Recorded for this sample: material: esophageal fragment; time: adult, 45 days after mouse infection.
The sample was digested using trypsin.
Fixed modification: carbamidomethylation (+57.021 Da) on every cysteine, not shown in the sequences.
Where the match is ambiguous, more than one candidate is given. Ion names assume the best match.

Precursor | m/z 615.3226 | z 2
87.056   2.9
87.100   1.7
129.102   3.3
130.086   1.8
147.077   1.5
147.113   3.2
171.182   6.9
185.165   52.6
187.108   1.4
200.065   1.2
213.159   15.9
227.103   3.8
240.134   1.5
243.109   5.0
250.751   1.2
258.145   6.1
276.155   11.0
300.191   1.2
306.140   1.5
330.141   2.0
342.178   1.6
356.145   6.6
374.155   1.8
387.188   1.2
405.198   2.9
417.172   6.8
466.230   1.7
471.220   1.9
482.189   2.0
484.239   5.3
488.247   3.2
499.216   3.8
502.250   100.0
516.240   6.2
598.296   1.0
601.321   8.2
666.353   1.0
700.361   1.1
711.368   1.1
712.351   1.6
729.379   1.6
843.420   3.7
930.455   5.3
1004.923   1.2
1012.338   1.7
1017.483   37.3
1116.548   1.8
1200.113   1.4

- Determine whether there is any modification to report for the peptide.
  No reportable modification.

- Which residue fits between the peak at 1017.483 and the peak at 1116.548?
  The match is valine (V): gap 99.065, residue mass 99.068.

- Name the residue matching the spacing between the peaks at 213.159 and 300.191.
  Between the peaks lies a gap of 87.032, matching serine (S), for which the residue mass is 87.032.

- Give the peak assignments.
  147.11  y(1)
276.16  y(2)
405.20  y(3)
502.25  y(4)
601.32  y(5)
729.38  y(6)
843.42  y(7)
930.46  y(8)
1017.48  y(9)
1116.55  y(10)
213.16  b(2)
300.19  b(3)
129.10  y(1)-H2O
130.09  y(1)-NH3
258.15  y(2)-H2O
387.19  y(3)-H2O
712.35  y(6)-NH3
484.24  b(5)-NH3
711.37  b(7)-NH3
185.17  a(2)
187.11  internal VS
227.10  internal PE
243.11  internal NQ
330.14  internal SNQ
342.18  internal NQV
356.15  internal PEE
417.17  internal SSNQ
87.06  imm. N

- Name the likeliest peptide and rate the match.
  IVSSNQVPEEK, 99%